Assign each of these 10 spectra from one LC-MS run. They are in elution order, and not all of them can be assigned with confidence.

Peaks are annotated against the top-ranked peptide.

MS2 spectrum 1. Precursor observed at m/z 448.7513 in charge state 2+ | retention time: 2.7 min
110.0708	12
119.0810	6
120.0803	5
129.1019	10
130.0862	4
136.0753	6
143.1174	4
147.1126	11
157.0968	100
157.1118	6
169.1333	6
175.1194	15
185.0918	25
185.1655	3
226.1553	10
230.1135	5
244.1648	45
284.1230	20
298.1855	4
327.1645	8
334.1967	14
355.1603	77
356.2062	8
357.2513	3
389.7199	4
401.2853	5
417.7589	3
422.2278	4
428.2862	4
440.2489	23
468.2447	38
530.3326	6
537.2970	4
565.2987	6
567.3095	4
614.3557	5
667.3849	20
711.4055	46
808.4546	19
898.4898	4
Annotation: y1-H2O+ = 129.1019 | y1-NH3+ = 130.0862 | y1+ = 147.1126 | a2+ = 157.0968 | b2+ = 185.0918 | y2-H2O+ = 226.1553 | y2+ = 244.1648 | int(PAD) = 284.1230 | int(PADA) = 355.1603 | y7++ = 356.2062 | y3+ = 357.2513 | y4+ = 428.2862 | int(PADAI) = 468.2447 | int(PPADAI) = 565.2987 | y6+ = 614.3557 | y7+ = 711.4055 | y8+ = 808.4546
What it could be: {"SPPADAIPK via the M+1 peak": "high"}

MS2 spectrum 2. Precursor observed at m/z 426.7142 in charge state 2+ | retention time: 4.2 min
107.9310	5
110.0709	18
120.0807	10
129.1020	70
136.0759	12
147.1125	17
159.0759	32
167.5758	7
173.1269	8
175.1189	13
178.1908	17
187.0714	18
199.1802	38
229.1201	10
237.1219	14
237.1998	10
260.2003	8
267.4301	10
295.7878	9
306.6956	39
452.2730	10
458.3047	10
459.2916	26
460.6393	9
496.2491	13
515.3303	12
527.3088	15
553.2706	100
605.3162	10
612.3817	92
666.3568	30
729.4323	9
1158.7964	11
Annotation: Y immonium = 136.0759 | a2+ = 159.0759 | y1+ = 175.1189 | b2+ = 187.0714 | y4+ = 496.2491 | y5+ = 553.2706 | y6+ = 666.3568
What it could be: {"DALGGYTR": "high"}
Precursor mass error: +0.1 ppm

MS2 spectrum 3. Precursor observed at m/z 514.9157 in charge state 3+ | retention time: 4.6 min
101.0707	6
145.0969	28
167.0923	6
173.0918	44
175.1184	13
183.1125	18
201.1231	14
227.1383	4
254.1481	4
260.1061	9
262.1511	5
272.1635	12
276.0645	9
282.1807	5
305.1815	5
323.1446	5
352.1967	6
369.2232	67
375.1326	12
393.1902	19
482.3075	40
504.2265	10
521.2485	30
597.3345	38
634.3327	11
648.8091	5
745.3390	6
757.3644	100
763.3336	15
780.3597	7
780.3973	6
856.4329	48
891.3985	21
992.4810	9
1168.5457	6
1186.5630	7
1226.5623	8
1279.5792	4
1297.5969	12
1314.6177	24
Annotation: none
What it could be: not identified

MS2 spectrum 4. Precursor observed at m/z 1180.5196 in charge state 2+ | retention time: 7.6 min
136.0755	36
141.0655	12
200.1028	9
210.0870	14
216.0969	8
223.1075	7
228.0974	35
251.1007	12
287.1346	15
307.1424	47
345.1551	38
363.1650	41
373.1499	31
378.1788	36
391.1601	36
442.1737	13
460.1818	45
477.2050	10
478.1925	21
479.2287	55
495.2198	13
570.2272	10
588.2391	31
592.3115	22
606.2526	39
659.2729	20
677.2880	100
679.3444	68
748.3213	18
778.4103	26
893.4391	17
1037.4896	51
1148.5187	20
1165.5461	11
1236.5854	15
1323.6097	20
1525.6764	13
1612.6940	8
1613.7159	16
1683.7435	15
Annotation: none
What it could be: no peptide assigned

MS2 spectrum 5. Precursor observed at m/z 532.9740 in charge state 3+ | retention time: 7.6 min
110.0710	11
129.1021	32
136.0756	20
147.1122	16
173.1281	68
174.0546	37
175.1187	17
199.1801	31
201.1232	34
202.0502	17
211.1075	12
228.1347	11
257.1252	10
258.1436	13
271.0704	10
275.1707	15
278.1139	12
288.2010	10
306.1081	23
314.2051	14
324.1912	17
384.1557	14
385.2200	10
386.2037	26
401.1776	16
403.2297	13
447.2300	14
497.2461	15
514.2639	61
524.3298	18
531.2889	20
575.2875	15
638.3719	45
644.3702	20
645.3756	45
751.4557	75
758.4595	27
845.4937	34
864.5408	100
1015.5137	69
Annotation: y1-H2O+ = 129.1021 | y1+ = 147.1122 | b2-NH3+ = 211.1075 | b2+ = 228.1347 | y2-NH3+ = 258.1436 | y2+ = 275.1707 | b3-NH3+ = 324.1912 | y3-H2O+ = 385.2200 | y3-NH3+ = 386.2037 | y3+ = 403.2297 | y4-NH3+ = 514.2639 | y4+ = 531.2889 | y8+ = 1015.5137
What it could be: {"VQLIKIDQQQQQK": "very high"}
Precursor mass error: +0.4 ppm

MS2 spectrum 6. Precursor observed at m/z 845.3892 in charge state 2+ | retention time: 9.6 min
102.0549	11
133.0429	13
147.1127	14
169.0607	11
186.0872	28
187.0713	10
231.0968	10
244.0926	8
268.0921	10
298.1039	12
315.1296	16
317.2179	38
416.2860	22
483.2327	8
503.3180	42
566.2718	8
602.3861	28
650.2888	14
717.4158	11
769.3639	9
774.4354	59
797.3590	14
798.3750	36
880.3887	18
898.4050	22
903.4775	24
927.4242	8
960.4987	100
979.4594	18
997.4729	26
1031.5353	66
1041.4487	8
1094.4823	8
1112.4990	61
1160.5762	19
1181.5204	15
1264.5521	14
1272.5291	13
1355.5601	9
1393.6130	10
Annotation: none
What it could be: unknown

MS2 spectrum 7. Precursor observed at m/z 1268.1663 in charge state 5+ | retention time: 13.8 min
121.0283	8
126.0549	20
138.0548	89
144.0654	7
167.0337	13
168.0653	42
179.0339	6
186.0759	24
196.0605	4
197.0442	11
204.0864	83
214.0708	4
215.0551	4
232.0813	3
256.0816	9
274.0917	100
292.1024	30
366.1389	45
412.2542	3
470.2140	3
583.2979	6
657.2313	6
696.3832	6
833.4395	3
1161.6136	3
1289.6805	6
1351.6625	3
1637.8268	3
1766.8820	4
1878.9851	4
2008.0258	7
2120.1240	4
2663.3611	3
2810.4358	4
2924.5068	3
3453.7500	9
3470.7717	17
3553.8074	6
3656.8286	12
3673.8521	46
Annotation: none
What it could be: unassigned

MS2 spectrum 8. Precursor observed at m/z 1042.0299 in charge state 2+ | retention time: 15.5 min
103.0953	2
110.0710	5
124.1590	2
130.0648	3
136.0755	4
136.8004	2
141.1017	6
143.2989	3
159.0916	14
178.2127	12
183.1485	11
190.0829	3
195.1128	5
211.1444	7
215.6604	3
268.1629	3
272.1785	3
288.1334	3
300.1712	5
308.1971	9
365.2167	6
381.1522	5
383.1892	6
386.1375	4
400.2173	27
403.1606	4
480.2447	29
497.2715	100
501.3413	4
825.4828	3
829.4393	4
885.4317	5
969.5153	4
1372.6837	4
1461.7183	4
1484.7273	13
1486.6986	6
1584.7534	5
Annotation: none
What it could be: no reliable match

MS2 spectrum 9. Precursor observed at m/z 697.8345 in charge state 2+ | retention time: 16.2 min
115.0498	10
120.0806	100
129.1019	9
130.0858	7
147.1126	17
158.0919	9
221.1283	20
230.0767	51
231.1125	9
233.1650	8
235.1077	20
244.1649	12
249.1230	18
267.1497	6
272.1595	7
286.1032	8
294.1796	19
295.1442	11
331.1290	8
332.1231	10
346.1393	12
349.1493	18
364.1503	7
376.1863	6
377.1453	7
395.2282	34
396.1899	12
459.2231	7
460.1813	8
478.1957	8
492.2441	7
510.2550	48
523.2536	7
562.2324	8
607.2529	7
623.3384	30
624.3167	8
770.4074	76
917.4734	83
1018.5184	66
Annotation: none
What it could be: no reliable match

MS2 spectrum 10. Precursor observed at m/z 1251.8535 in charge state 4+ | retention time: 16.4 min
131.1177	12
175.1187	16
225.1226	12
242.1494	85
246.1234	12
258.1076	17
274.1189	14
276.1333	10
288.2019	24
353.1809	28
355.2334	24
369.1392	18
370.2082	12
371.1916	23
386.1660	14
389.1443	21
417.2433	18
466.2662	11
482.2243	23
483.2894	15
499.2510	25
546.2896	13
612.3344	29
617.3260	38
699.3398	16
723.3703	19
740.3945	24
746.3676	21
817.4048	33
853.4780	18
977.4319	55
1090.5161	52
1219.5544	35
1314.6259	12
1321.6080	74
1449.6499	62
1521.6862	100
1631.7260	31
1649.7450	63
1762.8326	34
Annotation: none
What it could be: unidentified

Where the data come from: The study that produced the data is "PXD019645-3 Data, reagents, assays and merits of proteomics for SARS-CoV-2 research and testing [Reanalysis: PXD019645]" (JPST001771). Sample details: material: cells. Protein digestion was performed with trypsin. Measured on Orbitrap Fusion Lumos.